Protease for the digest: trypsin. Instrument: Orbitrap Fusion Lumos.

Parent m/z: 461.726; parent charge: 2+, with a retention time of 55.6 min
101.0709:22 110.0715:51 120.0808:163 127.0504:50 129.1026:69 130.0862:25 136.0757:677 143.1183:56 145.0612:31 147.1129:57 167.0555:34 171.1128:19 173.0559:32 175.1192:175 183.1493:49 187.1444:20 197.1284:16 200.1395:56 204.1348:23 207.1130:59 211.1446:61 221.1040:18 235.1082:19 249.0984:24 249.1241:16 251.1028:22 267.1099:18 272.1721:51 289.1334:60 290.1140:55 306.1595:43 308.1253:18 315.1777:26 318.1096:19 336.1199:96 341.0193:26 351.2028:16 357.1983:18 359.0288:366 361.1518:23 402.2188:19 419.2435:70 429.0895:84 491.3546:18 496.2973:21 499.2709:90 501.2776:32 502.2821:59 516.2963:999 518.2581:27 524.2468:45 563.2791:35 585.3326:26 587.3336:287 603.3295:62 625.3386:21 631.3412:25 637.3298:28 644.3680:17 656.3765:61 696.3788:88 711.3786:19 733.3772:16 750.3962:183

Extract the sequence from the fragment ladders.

The neutral mass of the precursor (m/z 461.726, 2+) is 921.437 Da.

y ions: C-terminus first, starting mass water plus a proton (19.018):
y1 175.1192: +156.1014 = R
y2 306.1595: +131.0403 = M
y3 419.2435: +113.0840 = L/I
y4 516.2963: +97.0528 = P
y5 587.3336: +71.0373 = A
y6 750.3962: +163.0626 = Y
Step from the last y ion to MH+: 172.05 = a gap that fits D + G (order open)

b ladder (N-terminus first), start = proton (1.007):
b2 173.0559: +172.0486 = a gap that fits D + G (order open)
b3 336.1199: +163.0640 = Y

These steps get as far as (172.0486 Da)YAPLMR, leaving the gaps open. Mass does not tell L from I, so L stands for either.

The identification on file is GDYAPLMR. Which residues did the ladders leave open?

Gap 172.0486 -> GD (172.048)
Peptide mass: 921.438 Da (calculated).

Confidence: 99%
What each peak is:
mz,ion
136.08,Y immonium
145.06,a2
173.06,b2
175.12,y1
183.15,internal-PL-CO
207.11,internal-YA-CO
211.14,internal-PL
235.11,internal-YA
289.13,y2-NH3
306.16,y2
308.13,a3
318.11,b3-H2O
336.12,b3
402.22,y3-NH3
419.24,y3
499.27,y4-NH3
516.30,y4
587.33,y5
733.38,y6-NH3
750.40,y6